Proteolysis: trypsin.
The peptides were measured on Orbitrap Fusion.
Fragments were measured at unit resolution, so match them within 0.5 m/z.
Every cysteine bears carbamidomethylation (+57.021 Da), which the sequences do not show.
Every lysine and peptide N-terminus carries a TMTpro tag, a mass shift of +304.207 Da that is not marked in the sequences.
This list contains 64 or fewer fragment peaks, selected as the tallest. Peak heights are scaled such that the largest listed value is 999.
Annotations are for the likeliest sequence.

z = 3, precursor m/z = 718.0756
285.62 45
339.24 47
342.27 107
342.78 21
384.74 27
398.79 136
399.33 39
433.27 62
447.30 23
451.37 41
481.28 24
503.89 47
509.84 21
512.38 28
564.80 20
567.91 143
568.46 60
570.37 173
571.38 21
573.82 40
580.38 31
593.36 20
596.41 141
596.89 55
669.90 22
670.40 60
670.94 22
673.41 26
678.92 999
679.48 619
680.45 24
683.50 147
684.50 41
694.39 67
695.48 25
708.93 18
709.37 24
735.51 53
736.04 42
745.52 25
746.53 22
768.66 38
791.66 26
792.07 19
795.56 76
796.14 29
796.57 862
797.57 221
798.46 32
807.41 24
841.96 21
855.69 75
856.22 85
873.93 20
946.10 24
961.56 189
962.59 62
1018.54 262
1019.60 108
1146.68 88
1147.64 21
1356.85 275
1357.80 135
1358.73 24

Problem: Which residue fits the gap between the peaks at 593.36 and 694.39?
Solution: The gap equals 101.03 and corresponds to threonine (T), which has a residue mass of 101.05.

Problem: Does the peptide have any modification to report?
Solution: None.

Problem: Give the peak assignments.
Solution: [(342.27, "b4++"), (398.79, "b5++"), (433.27, "b2+"), (447.30, "b6++"), (481.28, "y9++"), (503.89, "b7++"), (509.84, "y10++"), (567.91, "b8++"), (570.37, "b3+"), (571.38, "b3+ iso1"), (573.82, "y11++"), (593.36, "y5+"), (596.41, "b9++"), (673.41, "b11++"), (678.92, "y13++"), (683.50, "b4+"), (684.50, "b4+ iso1"), (694.39, "y6+"), (695.48, "y6+ iso1"), (735.51, "y14++"), (796.57, "b5+"), (797.57, "b5+ iso1"), (807.41, "y7+"), (946.10, "b16++"), (961.56, "y9+"), (962.59, "y9+ iso1"), (1018.54, "y10+"), (1019.60, "y10+ iso1"), (1146.68, "y11+"), (1147.64, "y11+ iso1"), (1356.85, "y13+"), (1357.80, "y13+ iso1")]

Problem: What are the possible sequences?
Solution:
- AGHIIPLQGPGLTTTESR [99%]

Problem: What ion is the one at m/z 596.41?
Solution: Ion: b9++. m/z: 596.41. Corresponds to the first 9 residues (AGHIIPLQG), charge 2+.

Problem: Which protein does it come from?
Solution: Lysosomal alpha-glucosidase (GAA, F7AD90), residues 820 to 837; the same sequence is also encoded elsewhere (other genes: 1).

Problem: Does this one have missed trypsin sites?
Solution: No site was missed.

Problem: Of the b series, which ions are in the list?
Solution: b2, b3, b4, b5, b6, b7, b8, b9, b11 and b16.